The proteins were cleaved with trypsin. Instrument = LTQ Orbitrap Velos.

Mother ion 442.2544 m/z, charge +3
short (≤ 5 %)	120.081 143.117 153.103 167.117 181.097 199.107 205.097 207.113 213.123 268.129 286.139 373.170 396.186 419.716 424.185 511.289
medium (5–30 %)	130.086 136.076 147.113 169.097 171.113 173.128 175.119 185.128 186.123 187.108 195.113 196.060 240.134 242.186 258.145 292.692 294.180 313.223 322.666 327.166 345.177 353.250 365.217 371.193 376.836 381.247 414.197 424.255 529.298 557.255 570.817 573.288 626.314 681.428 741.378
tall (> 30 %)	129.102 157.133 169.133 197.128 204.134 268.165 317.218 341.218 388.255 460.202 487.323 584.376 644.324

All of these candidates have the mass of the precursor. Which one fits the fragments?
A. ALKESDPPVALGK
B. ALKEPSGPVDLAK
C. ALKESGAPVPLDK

Candidate A, ALKESDPPVALGK. Matching b and y ions: 18 for A, 4 for B and 5 for C.

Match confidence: 99%
Annotated peaks: 129.10 y1-H2O | 130.09 y1-NH3 | 143.12 internal VA-CO | 147.11 y1 | 157.13 a2 | 167.12 b2-H2O | 169.13 internal PV-CO | 171.11 internal VA | 185.13 b2 | 186.12 y2-H2O | 187.11 y2-NH3 | 195.11 internal PP | 197.13 internal PV | 204.13 y2 | 213.12 b4-NH3++ | 240.13 internal KE-H2O | 242.19 internal LK | 258.15 internal KE | 268.17 internal PVA | 292.69 y6++ | 294.18 internal PPV | 313.22 b3 | 317.22 y3 | 322.67 b6++ | 327.17 internal KES-H2O | 341.22 y7++ | 345.18 internal KES | 365.22 internal PPVA | 371.19 b7++ | 381.25 internal PVAL | 388.26 y4 | 419.72 b8++ | 424.26 b4-H2O | 460.20 internal KESD | 487.32 y5 | 511.29 b5-H2O | 529.30 b5 | 570.82 y11++ | 584.38 y6 | 626.31 b6-H2O | 644.32 b6 | 681.43 y7 | 741.38 b7